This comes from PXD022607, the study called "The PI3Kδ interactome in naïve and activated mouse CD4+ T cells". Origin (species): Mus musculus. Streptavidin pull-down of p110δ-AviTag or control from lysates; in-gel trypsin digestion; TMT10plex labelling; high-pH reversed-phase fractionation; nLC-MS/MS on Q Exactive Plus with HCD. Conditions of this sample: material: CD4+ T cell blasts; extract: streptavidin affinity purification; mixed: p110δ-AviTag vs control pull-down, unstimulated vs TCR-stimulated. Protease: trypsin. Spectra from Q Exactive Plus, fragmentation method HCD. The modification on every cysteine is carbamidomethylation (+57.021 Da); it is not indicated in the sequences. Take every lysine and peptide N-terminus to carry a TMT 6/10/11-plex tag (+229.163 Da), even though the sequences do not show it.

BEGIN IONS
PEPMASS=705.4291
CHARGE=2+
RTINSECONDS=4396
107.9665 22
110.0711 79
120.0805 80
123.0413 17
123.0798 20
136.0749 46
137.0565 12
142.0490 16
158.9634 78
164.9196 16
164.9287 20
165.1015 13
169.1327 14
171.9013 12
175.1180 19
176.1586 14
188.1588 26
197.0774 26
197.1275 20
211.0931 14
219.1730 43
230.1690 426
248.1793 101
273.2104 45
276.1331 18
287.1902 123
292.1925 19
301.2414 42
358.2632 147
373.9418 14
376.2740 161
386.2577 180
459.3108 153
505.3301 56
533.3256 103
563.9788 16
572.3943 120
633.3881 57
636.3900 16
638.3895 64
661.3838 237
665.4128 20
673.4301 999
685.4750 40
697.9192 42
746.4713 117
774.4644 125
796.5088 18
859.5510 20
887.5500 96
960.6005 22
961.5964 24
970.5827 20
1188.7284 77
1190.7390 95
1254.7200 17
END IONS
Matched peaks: 120.0805 = immonium F; 230.1690 = cleaved tag; 287.1902 = b1+; 358.2632 = a2+; 376.2740 = y1+; 386.2577 = b2+; 459.3108 = y2-CH4SO+; 505.3301 = a3+; 533.3256 = b3+; 572.3943 = y3-CH4SO+; 633.3881 = a4+; 636.3900 = y3+; 661.3838 = b4+; 673.4301 = p-CH4SO++; 685.4750 = y4-CH4SO+; 746.4713 = a5+; 774.4644 = b5+; 859.5510 = a6+; 887.5500 = b6+; 960.6005 = y6-CH4SO+; 961.5964 = y6-CH4SO+ 13C; 970.5827 = b7-CH4SO+
Top candidate: GVFQILM[Oxidation]K
Chance of being right: 0.99
Modifications: oxidation on M7
Matched intensity: 75%
Bond coverage: 7 of 7
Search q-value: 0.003
Protein: Normal mucosa of esophagus-specific gene 1 protein (Nmes1, Q810Q5)
Protein positions: 2-9
Protein's organism: Mus musculus